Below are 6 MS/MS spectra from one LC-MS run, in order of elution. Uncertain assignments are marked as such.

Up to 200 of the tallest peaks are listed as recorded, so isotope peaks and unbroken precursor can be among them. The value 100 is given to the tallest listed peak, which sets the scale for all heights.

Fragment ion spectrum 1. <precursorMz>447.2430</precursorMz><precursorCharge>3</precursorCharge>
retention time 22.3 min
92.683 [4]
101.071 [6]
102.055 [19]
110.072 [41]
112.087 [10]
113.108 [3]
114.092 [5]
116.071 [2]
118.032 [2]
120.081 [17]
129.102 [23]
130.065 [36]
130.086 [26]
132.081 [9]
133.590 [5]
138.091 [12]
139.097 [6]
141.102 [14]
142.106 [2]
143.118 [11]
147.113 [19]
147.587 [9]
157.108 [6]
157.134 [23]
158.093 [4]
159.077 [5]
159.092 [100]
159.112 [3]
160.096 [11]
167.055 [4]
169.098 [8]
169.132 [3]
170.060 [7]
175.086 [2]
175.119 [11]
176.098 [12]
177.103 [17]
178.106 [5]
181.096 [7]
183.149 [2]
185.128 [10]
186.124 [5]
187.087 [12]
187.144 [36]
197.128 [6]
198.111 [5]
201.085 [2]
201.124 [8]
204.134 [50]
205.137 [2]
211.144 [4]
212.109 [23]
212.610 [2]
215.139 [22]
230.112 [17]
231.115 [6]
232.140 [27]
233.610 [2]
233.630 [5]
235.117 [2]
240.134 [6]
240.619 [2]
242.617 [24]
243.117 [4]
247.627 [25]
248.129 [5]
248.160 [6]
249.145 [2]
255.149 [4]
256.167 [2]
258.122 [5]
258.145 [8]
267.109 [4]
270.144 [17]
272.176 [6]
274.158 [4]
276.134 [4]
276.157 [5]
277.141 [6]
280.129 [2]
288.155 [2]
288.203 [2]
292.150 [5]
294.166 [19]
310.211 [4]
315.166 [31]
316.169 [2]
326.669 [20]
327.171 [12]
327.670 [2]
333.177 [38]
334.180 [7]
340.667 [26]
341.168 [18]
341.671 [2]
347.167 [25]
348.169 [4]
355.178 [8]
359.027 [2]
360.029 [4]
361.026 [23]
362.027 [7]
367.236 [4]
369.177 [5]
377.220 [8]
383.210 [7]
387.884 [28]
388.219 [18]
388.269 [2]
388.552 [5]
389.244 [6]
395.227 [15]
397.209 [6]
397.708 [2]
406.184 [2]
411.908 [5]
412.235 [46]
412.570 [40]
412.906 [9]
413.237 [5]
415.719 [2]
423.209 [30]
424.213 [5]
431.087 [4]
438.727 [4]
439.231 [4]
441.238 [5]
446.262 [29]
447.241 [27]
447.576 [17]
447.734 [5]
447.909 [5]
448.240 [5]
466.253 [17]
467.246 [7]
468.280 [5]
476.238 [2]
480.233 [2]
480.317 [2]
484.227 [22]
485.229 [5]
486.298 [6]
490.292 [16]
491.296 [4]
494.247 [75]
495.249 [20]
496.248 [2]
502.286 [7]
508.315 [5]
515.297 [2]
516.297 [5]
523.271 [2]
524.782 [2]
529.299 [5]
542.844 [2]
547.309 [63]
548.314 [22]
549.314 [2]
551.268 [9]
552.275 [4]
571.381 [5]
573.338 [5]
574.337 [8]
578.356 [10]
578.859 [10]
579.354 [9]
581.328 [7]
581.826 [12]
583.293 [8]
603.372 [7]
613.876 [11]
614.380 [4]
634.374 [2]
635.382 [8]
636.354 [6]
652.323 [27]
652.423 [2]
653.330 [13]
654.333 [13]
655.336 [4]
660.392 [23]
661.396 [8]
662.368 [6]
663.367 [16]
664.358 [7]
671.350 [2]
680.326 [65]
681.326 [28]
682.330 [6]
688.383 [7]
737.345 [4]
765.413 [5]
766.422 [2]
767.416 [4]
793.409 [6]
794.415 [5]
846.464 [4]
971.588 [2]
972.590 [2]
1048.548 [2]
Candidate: RHEAWITLE(cam)K
Probability correct: 75%
Fragment annotation:
m/z 147.113: y_1
m/z 333.177: y_2
m/z 547.309: y_4
m/z 274.158: y_4²⁺
m/z 660.392: y_5
m/z 846.464: y_6
m/z 294.166: b_2
m/z 147.587: b_2²⁺
m/z 423.209: b_3
m/z 212.109: b_3²⁺
m/z 494.247: b_4
m/z 247.627: b_4²⁺
m/z 680.326: b_5
m/z 340.667: b_5²⁺
m/z 793.409: b_6
m/z 397.209: b_6²⁺
m/z 129.102: y_1-H2O
m/z 130.086: y_1-NH3
m/z 315.166: y_2-H2O
m/z 529.299: y_4-H2O
m/z 276.157: b_2-H2O
m/z 277.141: b_2-NH3
m/z 406.184: b_3-NH3
m/z 476.238: b_4-H2O
m/z 438.727: b_7-H2O²⁺
m/z 466.253: a_4
m/z 765.413: a_6
m/z 441.238: precursor-H2O³⁺
m/z 447.241: precursor³⁺
m/z 187.144: int IT-CO
m/z 197.128: int IT-H2O
m/z 201.085: int EA
m/z 215.139: int IT
m/z 258.122: int AW
m/z 267.109: int HE
m/z 102.055: imm(E)
m/z 110.072: imm(H)
m/z 112.087: imm(R-NH3)
m/z 159.092: imm(W)
m/z 160.096: imm(W) M+1
m/z 212.610: b_3²⁺ M+1
m/z 248.129: b_4²⁺ M+1
m/z 316.169: y_2-H2O M+1
m/z 334.180: y_2 M+1
m/z 341.168: b_5²⁺ M+1
m/z 341.671: b_5²⁺ M+2
m/z 397.708: b_6²⁺ M+1
m/z 424.213: b_3 M+1
m/z 439.231: b_7-H2O²⁺ M+1
m/z 447.576: precursor³⁺ M+1
m/z 447.909: precursor³⁺ M+2
m/z 448.240: precursor³⁺ M+3
m/z 495.249: b_4 M+1
m/z 496.248: b_4 M+2
m/z 548.314: y_4 M+1
m/z 549.314: y_4 M+2
m/z 661.396: y_5 M+1
m/z 681.326: b_5 M+1
m/z 682.330: b_5 M+2
m/z 766.422: a_6 M+1
m/z 794.415: b_6 M+1

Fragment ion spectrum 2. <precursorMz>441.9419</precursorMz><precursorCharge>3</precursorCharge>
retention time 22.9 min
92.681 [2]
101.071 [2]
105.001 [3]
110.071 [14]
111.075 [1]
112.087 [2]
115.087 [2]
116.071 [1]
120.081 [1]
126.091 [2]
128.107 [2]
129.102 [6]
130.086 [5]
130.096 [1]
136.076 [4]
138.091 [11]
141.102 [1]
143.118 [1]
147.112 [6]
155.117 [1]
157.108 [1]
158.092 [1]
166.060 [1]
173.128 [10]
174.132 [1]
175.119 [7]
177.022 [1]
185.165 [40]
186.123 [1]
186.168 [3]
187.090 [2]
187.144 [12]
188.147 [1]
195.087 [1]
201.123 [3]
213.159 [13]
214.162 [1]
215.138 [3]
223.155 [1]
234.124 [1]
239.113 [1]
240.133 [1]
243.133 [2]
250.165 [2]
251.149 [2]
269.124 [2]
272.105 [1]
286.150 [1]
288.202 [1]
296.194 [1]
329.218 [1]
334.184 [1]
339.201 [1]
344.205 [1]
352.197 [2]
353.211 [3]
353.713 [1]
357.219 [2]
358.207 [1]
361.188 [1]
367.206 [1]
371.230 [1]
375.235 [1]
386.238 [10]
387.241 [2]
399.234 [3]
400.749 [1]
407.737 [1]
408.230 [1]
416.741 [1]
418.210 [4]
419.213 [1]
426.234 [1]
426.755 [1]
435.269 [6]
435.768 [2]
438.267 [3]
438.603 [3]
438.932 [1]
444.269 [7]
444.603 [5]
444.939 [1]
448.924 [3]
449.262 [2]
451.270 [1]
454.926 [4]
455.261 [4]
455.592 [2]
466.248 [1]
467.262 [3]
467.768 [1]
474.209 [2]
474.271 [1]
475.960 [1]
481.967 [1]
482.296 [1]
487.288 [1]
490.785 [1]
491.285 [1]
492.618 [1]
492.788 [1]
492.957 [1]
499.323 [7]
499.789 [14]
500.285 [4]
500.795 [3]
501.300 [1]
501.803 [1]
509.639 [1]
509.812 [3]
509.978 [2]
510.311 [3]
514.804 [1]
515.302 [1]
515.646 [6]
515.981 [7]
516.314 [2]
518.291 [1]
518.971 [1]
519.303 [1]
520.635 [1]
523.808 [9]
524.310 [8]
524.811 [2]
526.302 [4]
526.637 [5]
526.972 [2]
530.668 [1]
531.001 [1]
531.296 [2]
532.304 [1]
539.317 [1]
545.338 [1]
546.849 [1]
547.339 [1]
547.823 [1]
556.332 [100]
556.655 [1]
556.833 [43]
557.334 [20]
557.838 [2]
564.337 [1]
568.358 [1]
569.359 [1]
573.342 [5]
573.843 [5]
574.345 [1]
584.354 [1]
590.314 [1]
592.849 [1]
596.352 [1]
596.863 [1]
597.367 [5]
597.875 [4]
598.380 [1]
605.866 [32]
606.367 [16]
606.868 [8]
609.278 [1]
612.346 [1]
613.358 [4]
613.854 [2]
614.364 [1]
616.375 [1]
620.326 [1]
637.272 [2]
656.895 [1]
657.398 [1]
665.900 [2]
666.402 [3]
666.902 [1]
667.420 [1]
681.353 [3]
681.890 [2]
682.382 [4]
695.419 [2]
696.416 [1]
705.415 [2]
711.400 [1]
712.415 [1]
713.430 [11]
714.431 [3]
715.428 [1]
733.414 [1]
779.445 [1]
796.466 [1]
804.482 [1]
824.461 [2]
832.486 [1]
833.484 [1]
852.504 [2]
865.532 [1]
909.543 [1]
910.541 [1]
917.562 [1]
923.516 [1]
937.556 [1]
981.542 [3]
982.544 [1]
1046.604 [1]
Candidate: IVIERPAK(ac)SIR
Probability correct: 80%
Fragment annotation:
m/z 175.119: y_1
m/z 288.202: y_2
m/z 375.235: y_3
m/z 545.338: y_4
m/z 616.375: y_5
m/z 713.430: y_6
m/z 357.219: y_6²⁺
m/z 435.269: y_7²⁺
m/z 499.789: y_8²⁺
m/z 556.332: y_9²⁺
m/z 605.866: y_10²⁺
m/z 213.159: b_2
m/z 157.108: y_1-H2O
m/z 158.092: y_1-NH3
m/z 358.207: y_3-NH3
m/z 695.419: y_6-H2O
m/z 852.504: y_7-NH3
m/z 426.755: y_7-NH3²⁺
m/z 981.542: y_8-NH3
m/z 490.785: y_8-H2O²⁺
m/z 547.823: y_9-NH3²⁺
m/z 596.863: y_10-H2O²⁺
m/z 185.165: a_2
m/z 173.128: int SI-CO
m/z 201.123: int SI
m/z 215.138: int IE-CO
m/z 243.133: int IE
m/z 286.150: int ER
m/z 339.201: int PAK(ac)
m/z 371.230: int K(ac)SI
m/z 399.234: int IER
m/z 426.234: int PAK(ac)S
m/z 539.317: int PAK(ac)SI
m/z 112.087: imm(R-NH3)
m/z 126.091: imm(K(ac)-NH3)
m/z 143.118: imm(K(ac))
m/z 174.132: int SI-CO M+1
m/z 186.168: a_2 M+1
m/z 214.162: b_2 M+1
m/z 435.768: y_7²⁺ M+1
m/z 491.285: y_8-H2O²⁺ M+1
m/z 556.833: y_9²⁺ M+1
m/z 557.334: y_9²⁺ M+2
m/z 557.838: y_9²⁺ M+3
m/z 606.367: y_10²⁺ M+1
m/z 606.868: y_10²⁺ M+2
m/z 714.431: y_6 M+1
m/z 715.428: y_6 M+2
m/z 982.544: y_8-NH3 M+1

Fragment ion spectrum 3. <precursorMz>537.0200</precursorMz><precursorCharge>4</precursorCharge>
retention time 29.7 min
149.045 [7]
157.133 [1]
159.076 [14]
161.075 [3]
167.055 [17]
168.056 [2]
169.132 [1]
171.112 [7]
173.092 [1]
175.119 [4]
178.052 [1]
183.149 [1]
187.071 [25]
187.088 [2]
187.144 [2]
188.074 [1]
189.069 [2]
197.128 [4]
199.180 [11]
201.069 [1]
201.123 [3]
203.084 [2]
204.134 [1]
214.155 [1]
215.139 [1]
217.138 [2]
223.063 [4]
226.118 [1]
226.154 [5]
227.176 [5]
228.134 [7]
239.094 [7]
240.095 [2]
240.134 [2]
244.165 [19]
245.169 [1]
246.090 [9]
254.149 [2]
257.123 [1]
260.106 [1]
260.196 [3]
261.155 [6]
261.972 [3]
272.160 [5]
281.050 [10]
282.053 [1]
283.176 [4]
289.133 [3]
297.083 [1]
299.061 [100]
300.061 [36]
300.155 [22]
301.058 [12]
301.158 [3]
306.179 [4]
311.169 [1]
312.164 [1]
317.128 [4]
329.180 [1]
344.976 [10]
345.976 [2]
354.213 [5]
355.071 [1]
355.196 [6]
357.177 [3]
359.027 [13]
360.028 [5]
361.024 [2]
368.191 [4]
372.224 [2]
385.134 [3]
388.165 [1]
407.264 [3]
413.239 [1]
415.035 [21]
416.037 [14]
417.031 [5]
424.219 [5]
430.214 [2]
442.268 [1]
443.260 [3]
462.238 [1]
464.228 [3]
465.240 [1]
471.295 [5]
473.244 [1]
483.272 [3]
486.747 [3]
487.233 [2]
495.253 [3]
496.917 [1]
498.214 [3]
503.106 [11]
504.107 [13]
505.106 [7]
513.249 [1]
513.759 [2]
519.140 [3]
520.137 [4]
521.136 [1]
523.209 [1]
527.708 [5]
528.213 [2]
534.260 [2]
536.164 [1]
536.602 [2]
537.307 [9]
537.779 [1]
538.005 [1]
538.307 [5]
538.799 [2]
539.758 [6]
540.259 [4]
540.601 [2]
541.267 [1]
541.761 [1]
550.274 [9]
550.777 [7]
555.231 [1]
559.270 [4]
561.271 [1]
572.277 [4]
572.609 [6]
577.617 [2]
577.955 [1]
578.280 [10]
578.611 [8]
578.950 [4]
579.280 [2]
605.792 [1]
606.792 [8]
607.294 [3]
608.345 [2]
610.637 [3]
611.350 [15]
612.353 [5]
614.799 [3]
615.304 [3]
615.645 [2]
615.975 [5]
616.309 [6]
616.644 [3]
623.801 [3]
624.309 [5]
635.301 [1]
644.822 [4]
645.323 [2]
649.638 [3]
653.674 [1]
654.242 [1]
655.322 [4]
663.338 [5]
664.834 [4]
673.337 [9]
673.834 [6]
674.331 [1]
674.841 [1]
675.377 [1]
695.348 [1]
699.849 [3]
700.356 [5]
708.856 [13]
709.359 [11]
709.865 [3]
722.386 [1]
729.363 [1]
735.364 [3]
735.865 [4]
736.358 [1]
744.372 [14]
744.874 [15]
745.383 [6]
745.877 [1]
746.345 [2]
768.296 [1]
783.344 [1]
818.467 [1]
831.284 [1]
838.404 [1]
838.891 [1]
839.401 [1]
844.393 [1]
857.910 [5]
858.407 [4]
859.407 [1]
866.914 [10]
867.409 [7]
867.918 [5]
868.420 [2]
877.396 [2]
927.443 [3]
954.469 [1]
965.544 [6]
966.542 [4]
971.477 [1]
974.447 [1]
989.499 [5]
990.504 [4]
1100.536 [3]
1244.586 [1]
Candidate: GEILGGMAAVEQPEKPAAQPK + an aluminium ion in place of three protons (+23.958 Da) (site open)
Probability correct: 90%
Fragment annotation:
m/z 244.165: y_2
m/z 372.224: y_3
m/z 443.260: y_4
m/z 611.350: y_6
m/z 306.179: y_6²⁺
m/z 965.544: y_9
m/z 483.272: y_9²⁺
m/z 623.801: y_11²⁺
m/z 673.337: y_12²⁺
m/z 708.856: y_13²⁺
m/z 744.372: y_14²⁺
m/z 838.404: y_16²⁺
m/z 559.270: y_16³⁺
m/z 866.914: y_17²⁺
m/z 578.280: y_17³⁺
m/z 615.975: y_18³⁺
m/z 653.674: y_19³⁺
m/z 187.071: b_2
m/z 300.155: b_3
m/z 413.239: b_4
m/z 729.363: b_8
m/z 226.154: y_2-H2O
m/z 354.213: y_3-H2O
m/z 355.196: y_3-NH3
m/z 614.799: y_11-H2O²⁺
m/z 699.849: y_13-H2O²⁺
m/z 735.364: y_14-H2O²⁺
m/z 735.865: y_14-NH3²⁺
m/z 857.910: y_17-H2O²⁺
m/z 971.477: y_19-NH3²⁺
m/z 159.076: a_2
m/z 272.160: a_3
m/z 228.134: int LGG
m/z 240.134: int PAA
m/z 246.090: int GGM
m/z 260.106: int GMA
m/z 317.128: int GGMA
m/z 368.191: int PAAQ
m/z 188.074: b_2 M+1
m/z 245.169: y_2 M+1
m/z 301.158: b_3 M+1
m/z 578.611: y_17³⁺ M+1
m/z 578.950: y_17³⁺ M+2
m/z 579.280: y_17³⁺ M+3
m/z 612.353: y_6 M+1
m/z 615.304: y_11-H2O²⁺ M+1
m/z 616.309: y_18³⁺ M+1
m/z 616.644: y_18³⁺ M+2
m/z 624.309: y_11²⁺ M+1
m/z 673.834: y_12²⁺ M+1
m/z 674.331: y_12²⁺ M+2
m/z 700.356: y_13-H2O²⁺ M+1
m/z 709.359: y_13²⁺ M+1
m/z 709.865: y_13²⁺ M+2
m/z 744.874: y_14²⁺ M+1
m/z 858.407: y_17-H2O²⁺ M+1
m/z 867.409: y_17²⁺ M+1
m/z 867.918: y_17²⁺ M+2
m/z 868.420: y_17²⁺ M+3
m/z 966.542: y_9 M+1

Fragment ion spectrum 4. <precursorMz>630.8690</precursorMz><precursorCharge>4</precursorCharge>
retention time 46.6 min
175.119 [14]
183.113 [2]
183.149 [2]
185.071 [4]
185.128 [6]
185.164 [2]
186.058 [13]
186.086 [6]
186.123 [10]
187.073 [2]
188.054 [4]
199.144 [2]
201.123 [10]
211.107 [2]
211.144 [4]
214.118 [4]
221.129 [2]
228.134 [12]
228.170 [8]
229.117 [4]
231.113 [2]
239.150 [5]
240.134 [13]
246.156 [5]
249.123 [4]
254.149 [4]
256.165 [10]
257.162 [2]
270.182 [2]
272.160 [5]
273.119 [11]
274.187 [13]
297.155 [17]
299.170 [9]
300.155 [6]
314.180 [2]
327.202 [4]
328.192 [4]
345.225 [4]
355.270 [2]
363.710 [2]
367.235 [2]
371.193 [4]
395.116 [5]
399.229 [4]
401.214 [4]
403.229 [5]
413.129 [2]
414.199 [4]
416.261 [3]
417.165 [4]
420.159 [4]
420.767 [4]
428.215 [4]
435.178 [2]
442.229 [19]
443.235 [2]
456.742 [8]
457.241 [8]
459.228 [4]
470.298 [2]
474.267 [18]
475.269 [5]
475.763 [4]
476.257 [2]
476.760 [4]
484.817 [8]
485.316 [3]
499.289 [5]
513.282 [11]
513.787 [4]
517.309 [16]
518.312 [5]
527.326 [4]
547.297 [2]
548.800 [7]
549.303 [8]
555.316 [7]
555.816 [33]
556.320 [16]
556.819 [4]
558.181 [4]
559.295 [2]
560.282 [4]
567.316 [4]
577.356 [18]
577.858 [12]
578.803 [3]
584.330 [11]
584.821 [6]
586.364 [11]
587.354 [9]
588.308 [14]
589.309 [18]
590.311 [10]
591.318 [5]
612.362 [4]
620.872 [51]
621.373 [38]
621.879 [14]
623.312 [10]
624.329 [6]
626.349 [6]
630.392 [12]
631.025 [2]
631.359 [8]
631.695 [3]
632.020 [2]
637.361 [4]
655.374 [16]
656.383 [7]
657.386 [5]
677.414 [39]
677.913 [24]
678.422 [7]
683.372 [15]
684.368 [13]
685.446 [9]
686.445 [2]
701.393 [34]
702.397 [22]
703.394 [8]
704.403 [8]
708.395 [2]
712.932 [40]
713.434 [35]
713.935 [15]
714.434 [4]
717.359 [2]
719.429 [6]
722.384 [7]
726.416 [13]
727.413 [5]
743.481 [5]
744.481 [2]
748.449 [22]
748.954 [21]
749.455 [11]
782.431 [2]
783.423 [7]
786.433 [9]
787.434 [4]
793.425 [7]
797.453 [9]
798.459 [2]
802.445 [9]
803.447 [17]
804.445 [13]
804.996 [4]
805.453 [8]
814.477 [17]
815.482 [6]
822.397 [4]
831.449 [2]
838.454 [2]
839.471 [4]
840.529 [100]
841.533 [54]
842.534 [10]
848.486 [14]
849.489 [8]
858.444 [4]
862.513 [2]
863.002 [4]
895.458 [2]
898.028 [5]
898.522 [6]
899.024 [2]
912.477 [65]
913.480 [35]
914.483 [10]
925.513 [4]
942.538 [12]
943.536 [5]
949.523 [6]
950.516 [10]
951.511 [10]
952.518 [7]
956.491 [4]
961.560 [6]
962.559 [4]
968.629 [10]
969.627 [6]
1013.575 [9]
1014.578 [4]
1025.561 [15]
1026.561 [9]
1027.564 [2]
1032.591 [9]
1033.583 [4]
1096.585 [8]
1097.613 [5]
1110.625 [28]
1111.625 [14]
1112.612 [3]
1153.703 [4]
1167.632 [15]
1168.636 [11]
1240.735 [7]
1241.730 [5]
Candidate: KLLDNAAADLAAISGQKPLITK(ac)AR
Probability correct: 85%
Explained intensity: 54%
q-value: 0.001
Fragment annotation:
m/z 175.119: y_1
m/z 246.156: y_2
m/z 416.261: y_3
m/z 517.309: y_4
m/z 743.481: y_6
m/z 840.529: y_7
m/z 420.767: y_7²⁺
m/z 968.629: y_8
m/z 484.817: y_8²⁺
m/z 1153.703: y_10
m/z 577.356: y_10²⁺
m/z 1240.735: y_11
m/z 620.872: y_11²⁺
m/z 677.414: y_12²⁺
m/z 712.932: y_13²⁺
m/z 748.449: y_14²⁺
m/z 804.996: y_15²⁺
m/z 862.513: y_16²⁺
m/z 898.028: y_17²⁺
m/z 355.270: b_3
m/z 470.298: b_4
m/z 655.374: b_6
m/z 328.192: b_6²⁺
m/z 726.416: b_7
m/z 363.710: b_7²⁺
m/z 797.453: b_8
m/z 399.229: b_8²⁺
m/z 912.477: b_9
m/z 456.742: b_9²⁺
m/z 1025.561: b_10
m/z 513.282: b_10²⁺
m/z 548.800: b_11²⁺
m/z 1167.632: b_12
m/z 612.362: y_11-NH3²⁺
m/z 567.316: b_5-NH3
m/z 637.361: b_6-H2O
m/z 708.395: b_7-H2O
m/z 895.458: b_9-NH3
m/z 183.113: int IS-H2O
m/z 183.149: int PL-CO
m/z 185.128: int LA
m/z 186.086: int NA
m/z 187.073: int AD
m/z 201.123: int IS
m/z 211.144: int PL
m/z 214.118: int AAA
m/z 229.117: int LD
m/z 254.149: int TK(ac)-H2O
m/z 256.165: int LAA
m/z 257.162: int QK
m/z 272.160: int TK(ac)
m/z 273.119: int SGQ
m/z 300.155: int ADL
m/z 314.180: int GQK
m/z 371.193: int AADL
m/z 401.214: int SGQK
m/z 414.199: int LDNA
m/z 457.241: b_9²⁺ M+1
m/z 485.316: y_8²⁺ M+1
m/z 513.787: b_10²⁺ M+1
m/z 518.312: y_4 M+1
m/z 549.303: b_11²⁺ M+1
m/z 577.858: y_10²⁺ M+1
m/z 621.373: y_11²⁺ M+1
m/z 621.879: y_11²⁺ M+2
m/z 656.383: b_6 M+1
m/z 657.386: b_6 M+2
m/z 677.913: y_12²⁺ M+1
m/z 713.434: y_13²⁺ M+1
m/z 713.935: y_13²⁺ M+2
m/z 714.434: y_13²⁺ M+3
m/z 727.413: b_7 M+1
m/z 744.481: y_6 M+1
m/z 748.954: y_14²⁺ M+1
m/z 749.455: y_14²⁺ M+2
m/z 798.459: b_8 M+1
m/z 841.533: y_7 M+1
m/z 842.534: y_7 M+2
m/z 898.522: y_17²⁺ M+1
m/z 899.024: y_17²⁺ M+2
m/z 913.480: b_9 M+1
m/z 914.483: b_9 M+2
m/z 969.627: y_8 M+1
m/z 1026.561: b_10 M+1
m/z 1027.564: b_10 M+2
m/z 1168.636: b_12 M+1
m/z 1241.730: y_11 M+1

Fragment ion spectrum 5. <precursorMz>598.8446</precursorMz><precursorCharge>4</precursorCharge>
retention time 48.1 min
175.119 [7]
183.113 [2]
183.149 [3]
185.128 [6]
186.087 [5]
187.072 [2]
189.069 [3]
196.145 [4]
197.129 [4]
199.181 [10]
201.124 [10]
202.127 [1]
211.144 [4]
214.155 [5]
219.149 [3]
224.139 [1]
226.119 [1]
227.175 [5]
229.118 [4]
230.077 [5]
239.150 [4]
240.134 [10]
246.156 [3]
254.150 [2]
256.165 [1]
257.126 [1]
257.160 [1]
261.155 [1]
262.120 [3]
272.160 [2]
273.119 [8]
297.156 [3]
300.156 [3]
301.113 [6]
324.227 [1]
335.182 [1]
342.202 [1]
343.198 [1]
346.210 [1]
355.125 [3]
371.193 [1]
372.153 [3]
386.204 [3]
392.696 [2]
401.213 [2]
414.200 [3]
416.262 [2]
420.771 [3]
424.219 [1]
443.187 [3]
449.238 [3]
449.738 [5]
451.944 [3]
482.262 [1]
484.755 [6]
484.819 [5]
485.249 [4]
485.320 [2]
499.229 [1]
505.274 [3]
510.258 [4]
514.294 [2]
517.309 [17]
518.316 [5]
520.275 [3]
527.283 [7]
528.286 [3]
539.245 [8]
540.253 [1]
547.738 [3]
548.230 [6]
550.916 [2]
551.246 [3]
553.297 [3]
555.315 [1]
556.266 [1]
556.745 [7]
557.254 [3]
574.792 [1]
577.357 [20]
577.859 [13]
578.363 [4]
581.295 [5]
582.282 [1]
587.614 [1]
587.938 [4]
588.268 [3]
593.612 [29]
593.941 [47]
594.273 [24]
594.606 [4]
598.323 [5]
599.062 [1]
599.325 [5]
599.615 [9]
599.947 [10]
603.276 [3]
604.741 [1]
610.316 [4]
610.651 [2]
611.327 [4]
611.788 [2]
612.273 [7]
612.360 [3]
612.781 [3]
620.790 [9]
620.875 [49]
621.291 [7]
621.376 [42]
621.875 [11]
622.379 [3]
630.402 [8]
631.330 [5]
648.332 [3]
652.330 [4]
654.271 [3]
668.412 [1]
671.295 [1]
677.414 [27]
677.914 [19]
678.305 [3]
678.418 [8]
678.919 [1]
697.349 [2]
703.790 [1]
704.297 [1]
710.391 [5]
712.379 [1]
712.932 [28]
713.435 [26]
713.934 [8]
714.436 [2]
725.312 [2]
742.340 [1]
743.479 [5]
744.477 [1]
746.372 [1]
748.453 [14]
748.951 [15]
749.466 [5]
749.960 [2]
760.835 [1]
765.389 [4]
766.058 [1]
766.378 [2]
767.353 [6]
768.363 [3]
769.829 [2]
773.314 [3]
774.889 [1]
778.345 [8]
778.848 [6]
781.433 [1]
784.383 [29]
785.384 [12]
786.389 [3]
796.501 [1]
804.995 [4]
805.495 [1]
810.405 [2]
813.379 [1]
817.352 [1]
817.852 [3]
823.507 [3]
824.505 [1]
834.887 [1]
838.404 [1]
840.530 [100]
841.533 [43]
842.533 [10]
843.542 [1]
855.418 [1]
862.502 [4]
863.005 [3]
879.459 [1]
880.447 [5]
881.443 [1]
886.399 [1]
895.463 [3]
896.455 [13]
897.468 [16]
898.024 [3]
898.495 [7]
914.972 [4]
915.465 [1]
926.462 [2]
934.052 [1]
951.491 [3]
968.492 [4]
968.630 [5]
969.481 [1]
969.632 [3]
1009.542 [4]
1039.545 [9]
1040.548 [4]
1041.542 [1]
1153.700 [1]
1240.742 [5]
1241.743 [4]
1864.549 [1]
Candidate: LLDNAAADLAAISGQKPLITK(ac)AR
Probability correct: 90%
Explained intensity: 64%
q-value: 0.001
Fragment annotation:
m/z 175.119: y_1
m/z 246.156: y_2
m/z 416.262: y_3
m/z 517.309: y_4
m/z 630.402: y_5
m/z 743.479: y_6
m/z 840.530: y_7
m/z 420.771: y_7²⁺
m/z 968.630: y_8
m/z 484.819: y_8²⁺
m/z 1153.700: y_10
m/z 577.357: y_10²⁺
m/z 1240.742: y_11
m/z 620.875: y_11²⁺
m/z 677.414: y_12²⁺
m/z 451.944: y_12³⁺
m/z 712.932: y_13²⁺
m/z 748.453: y_14²⁺
m/z 804.995: y_15²⁺
m/z 862.502: y_16²⁺
m/z 898.024: y_17²⁺
m/z 227.175: b_2
m/z 342.202: b_3
m/z 527.283: b_5
m/z 784.383: b_8
m/z 897.468: b_9
m/z 968.492: b_10
m/z 1039.545: b_11
m/z 823.507: y_7-NH3
m/z 612.360: y_11-NH3²⁺
m/z 668.412: y_12-H2O²⁺
m/z 510.258: b_5-NH3
m/z 581.295: b_6-NH3
m/z 652.330: b_7-NH3
m/z 766.378: b_8-H2O
m/z 767.353: b_8-NH3
m/z 879.459: b_9-H2O
m/z 880.447: b_9-NH3
m/z 951.491: b_10-NH3
m/z 199.181: a_2
m/z 183.113: int IS-H2O
m/z 183.149: int PL-CO
m/z 185.128: int LA
m/z 186.087: int NA
m/z 187.072: int AD
m/z 201.124: int IS
m/z 211.144: int PL
m/z 229.118: int LD
m/z 230.077: int DN
m/z 254.150: int TK(ac)-H2O
m/z 256.165: int LAA
m/z 257.126: int NAA
m/z 257.160: int QK
m/z 272.160: int TK(ac)
m/z 273.119: int SGQ
m/z 300.156: int ADL
m/z 301.113: int DNA
m/z 324.227: int PLI
m/z 343.198: int TK(ac)A
m/z 371.193: int AADL
m/z 372.153: int DNAA
m/z 386.204: int ISGQ
m/z 401.213: int SGQK
m/z 414.200: int LDNA
m/z 202.127: int IS M+1
m/z 485.320: y_8²⁺ M+1
m/z 518.316: y_4 M+1
m/z 528.286: b_5 M+1
m/z 577.859: y_10²⁺ M+1
m/z 578.363: y_10²⁺ M+2
m/z 621.376: y_11²⁺ M+1
m/z 621.875: y_11²⁺ M+2
m/z 622.379: y_11²⁺ M+3
m/z 677.914: y_12²⁺ M+1
m/z 678.418: y_12²⁺ M+2
m/z 678.919: y_12²⁺ M+3
m/z 713.435: y_13²⁺ M+1
m/z 713.934: y_13²⁺ M+2
m/z 714.436: y_13²⁺ M+3
m/z 744.477: y_6 M+1
m/z 748.951: y_14²⁺ M+1
m/z 785.384: b_8 M+1
m/z 786.389: b_8 M+2
m/z 805.495: y_15²⁺ M+1
m/z 824.505: y_7-NH3 M+1
m/z 841.533: y_7 M+1
m/z 842.533: y_7 M+2
m/z 843.542: y_7 M+3
m/z 863.005: y_16²⁺ M+1
m/z 881.443: b_9-NH3 M+1
m/z 969.632: y_8 M+1
m/z 1040.548: b_11 M+1
m/z 1041.542: b_11 M+2
m/z 1241.743: y_11 M+1

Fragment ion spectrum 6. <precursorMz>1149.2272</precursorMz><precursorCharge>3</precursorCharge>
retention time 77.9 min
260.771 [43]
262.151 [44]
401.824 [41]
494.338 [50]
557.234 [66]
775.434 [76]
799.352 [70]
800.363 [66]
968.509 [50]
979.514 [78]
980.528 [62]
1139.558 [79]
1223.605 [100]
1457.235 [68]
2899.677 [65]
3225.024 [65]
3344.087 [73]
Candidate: (cam)-NAQGELEIQVGDEVDVALDAVEDGFGETLLSR
Probability correct: 15%
Other contenders: (cam)-NAQGEIEIQVGDEVDVALDAVEDGFGETLLSR (prob. 15%)
I/L variants: identical fragment masses.
Fragment annotation under the best match:
m/z 262.151: y_2
m/z 775.434: y_7
m/z 979.514: y_9
m/z 1223.605: y_11
m/z 557.234: b_5
m/z 799.352: b_7
m/z 1139.558: b_10

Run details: Recorded for this sample: method: data-dependent acquisition. Proteins were proteolysed with trypsin. Fragmentation by HCD.